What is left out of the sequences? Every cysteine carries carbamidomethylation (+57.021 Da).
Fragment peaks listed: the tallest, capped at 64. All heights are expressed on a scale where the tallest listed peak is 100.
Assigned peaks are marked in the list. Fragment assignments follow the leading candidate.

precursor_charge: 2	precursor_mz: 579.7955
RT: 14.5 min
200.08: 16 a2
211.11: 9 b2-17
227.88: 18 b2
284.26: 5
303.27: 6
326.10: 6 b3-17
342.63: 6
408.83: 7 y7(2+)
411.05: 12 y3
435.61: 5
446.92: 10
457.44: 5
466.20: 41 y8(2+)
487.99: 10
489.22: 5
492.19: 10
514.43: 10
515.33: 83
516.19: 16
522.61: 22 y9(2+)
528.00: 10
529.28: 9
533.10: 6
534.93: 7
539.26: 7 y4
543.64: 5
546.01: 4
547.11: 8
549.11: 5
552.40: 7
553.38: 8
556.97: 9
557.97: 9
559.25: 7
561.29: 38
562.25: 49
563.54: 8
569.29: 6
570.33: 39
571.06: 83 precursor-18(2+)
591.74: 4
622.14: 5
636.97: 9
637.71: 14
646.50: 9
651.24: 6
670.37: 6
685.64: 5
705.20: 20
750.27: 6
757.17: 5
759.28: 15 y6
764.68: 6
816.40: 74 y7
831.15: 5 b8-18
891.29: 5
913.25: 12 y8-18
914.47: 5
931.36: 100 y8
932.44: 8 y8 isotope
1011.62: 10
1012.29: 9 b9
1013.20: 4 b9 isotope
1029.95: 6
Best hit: NLDGGYKTYK
Certainty: firm, 99%
Runners-up: nothing close
Theoretical neutral mass: 1157.5717 Da; Precursor mass error: +4.1 ppm; Intensity explained: 46%; Cleavages seen: 7 of 9; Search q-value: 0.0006; Species: Trichococcus patagoniensis; Precursor neutral mass: 1157.576 Da; Residues the ladder does not order: G5-Y6, T8-Y9

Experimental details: Taxon: Trichococcus patagoniensis. Recorded for this sample: strain: DSM 18806T; material: cells; treatment: growth at 30 °C; extract: French press lysate, in-gel tryptic digest; fraction: gel slice a. The peptides result from digestion with trypsin. The fragmentation method was CID, and the measurements were made on LTQ Orbitrap. Fragment tolerance: 0.5 m/z.